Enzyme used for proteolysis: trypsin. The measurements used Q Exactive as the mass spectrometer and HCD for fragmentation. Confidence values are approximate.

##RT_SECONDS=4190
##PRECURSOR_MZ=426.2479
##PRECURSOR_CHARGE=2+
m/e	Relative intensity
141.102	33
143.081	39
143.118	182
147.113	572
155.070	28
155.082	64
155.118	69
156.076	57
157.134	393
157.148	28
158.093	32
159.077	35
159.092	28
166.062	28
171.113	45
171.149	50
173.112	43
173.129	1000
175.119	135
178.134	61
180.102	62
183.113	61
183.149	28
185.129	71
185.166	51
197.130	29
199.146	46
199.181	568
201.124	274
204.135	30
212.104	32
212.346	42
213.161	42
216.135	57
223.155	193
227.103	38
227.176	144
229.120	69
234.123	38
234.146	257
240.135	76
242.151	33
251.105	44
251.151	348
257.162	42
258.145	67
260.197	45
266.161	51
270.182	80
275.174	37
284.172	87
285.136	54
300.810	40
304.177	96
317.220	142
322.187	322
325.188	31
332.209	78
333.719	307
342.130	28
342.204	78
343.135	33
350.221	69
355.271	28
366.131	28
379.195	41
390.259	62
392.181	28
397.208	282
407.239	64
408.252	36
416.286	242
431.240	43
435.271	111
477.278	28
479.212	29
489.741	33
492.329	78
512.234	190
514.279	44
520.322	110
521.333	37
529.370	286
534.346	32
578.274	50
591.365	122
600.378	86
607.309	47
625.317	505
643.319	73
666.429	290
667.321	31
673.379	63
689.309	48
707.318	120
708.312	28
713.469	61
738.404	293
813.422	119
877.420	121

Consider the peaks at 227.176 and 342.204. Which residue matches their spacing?
The observed gap, 115.028, agrees with the residue mass of aspartate (D), 115.027.

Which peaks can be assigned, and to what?
y1+ +K at 147.113, y2+ +S at 234.146, y3+ +Y at 397.208, y5+ +DL at 625.317, y6+ +L at 738.404, b2+ +IL at 227.176, b3+ +D at 342.204, y2-H2O+ at 216.135, y3-H2O+ at 379.195, y5-H2O+ at 607.309, a2+ at 199.181, int DLY at 392.181, int DLYS at 479.212

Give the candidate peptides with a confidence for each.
{"ILDLYSK": "98%"}
Another precursor seems to contribute: ALHLVGLK/2 at m/z 425.78, with b2+ at 185.129, y2+ at 260.197, y3+ at 317.220, b3+ at 322.187, y4+ at 416.286, b4+ at 435.271, y5+ at 529.370, b6+ at 591.365, y6+ at 666.429